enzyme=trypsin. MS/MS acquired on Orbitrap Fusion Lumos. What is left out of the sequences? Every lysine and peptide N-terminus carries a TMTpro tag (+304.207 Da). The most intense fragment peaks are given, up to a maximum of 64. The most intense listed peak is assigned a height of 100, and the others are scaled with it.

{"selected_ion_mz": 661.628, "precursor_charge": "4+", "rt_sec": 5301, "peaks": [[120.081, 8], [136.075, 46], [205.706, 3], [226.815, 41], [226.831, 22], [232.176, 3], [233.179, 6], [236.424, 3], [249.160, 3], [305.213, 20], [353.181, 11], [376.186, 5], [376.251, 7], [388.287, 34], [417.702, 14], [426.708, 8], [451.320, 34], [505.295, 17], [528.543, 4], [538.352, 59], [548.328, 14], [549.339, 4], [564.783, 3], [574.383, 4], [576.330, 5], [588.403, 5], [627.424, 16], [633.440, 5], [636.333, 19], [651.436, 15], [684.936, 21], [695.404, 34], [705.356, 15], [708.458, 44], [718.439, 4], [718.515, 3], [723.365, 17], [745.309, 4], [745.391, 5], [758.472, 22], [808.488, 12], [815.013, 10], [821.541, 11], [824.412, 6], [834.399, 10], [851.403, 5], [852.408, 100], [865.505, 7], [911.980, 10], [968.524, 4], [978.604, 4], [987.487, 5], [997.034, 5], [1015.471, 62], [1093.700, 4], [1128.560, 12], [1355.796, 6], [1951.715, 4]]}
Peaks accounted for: 451.320: y1, 538.352: y2, 651.436: y3, 708.458: y4, 821.541: y5, 627.424: y6²⁺, 684.936: y7²⁺, 758.472: y8²⁺, 815.013: y9²⁺, 376.251: b1, 505.295: b2, 636.333: b3, 723.365: b4, 852.408: b5, 1015.471: b6, 1128.560: b7, 911.980: b10²⁺, 968.524: b11²⁺, 997.034: b12²⁺, 705.356: b4-H2O, 834.399: b5-H2O, 824.412: a5, 376.186: int(LFD), 695.404: int(FDK), 718.439: int(DKLG), 808.488: int(LFDK), 120.081: Imm-F, 136.075: Imm-Y, 305.213: cleaved tag
Possible peptides:
1) AEMSEYLFDKLGLSK 0.99
Modified residues: only the fixed ones; Monoisotopic mass: 2642.4811 Da; Bond coverage: 14 of 14; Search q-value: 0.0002; Measured neutral mass: 2642.483 Da; Residues the ladder does not order: none